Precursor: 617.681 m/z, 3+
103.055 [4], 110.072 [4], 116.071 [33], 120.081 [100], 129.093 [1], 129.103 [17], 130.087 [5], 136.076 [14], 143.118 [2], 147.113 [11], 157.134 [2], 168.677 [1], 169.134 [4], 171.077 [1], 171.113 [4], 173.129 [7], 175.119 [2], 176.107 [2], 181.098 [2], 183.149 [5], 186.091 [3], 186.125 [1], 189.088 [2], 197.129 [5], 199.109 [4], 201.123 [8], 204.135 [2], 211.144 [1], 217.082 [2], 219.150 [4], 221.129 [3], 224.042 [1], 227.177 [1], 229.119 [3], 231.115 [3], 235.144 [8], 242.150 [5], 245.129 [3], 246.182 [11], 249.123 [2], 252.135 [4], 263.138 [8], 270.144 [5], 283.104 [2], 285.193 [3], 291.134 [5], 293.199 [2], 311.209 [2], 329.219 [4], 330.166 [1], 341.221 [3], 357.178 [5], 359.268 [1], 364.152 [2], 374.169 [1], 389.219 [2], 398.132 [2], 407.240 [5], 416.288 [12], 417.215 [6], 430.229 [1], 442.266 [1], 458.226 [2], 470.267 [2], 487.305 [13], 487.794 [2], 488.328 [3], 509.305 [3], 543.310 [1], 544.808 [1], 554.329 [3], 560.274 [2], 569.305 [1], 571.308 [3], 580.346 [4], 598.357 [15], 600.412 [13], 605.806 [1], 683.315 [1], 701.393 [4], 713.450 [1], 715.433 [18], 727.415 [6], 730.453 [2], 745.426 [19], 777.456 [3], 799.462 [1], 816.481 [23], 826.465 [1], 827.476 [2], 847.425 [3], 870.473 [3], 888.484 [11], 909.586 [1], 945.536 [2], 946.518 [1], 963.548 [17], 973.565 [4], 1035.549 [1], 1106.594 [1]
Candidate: KTVPTAFE(+14.02)FTDIAGIVK (0.90)
Modified residues: methylation on E8 | Chemical formula: C87H139N19O25 | Explained intensity: 70% | Backbone bonds with an ion: 11 of 16 | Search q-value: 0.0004 | Taxon: Bacillus subtilis | Stretches of unproven order: K1-V3, P4-A6, I12-A13
Peak annotations: imm(F) = 120.081; y1-H2O = 129.103; y1-NH3 = 130.087; internal-GI-CO = 143.118; y1 = 147.113; internal-VP-CO = 169.134; internal-GI = 171.113; internal-TV-CO = 173.129; internal-PT-H2O = 181.098; internal-TD-CO = 189.088; internal-VP = 197.129; internal-PT = 199.109; internal-TV = 201.123; internal-TD = 217.082; internal-FT-CO = 221.129; internal-DI = 229.119; internal-FT-H2O = 231.115; internal-IAG = 242.150; y2 = 246.182; internal-FT = 249.123; internal-PTA-H2O = 252.135; internal-FE(+14.02)-CO = 263.138; internal-PTA = 270.144; internal-FE(+14.02) = 291.134; b3-H2O = 311.209; b3 = 329.219; internal-TDI = 330.166; internal-AGIV = 341.221; internal-DIAG = 357.178; y3 = 359.268; internal-FTD = 364.152; y4 = 416.288; internal-PTAF = 417.215; b5-H2O = 509.305; y10-H2O^2+ = 544.808; internal-PTAFE(+14.02) = 560.274; b6-H2O = 580.346; b6 = 598.357; y6 = 600.412; y7 = 715.433; b7-H2O = 727.415; b7 = 745.426; y8-NH3 = 799.462; y8 = 816.481; b8-H2O = 870.473; b8 = 888.484; y9-H2O = 945.536; y9-NH3 = 946.518; y9 = 963.548; b9 = 1035.549; y10 = 1106.594

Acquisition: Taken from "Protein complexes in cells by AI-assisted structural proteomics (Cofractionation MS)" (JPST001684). Sample source (organism): Bacillus subtilis subsp. subtilis str. 168. Peptides were generated by digestion with trypsin. What were the spectra measured on? Q Exactive.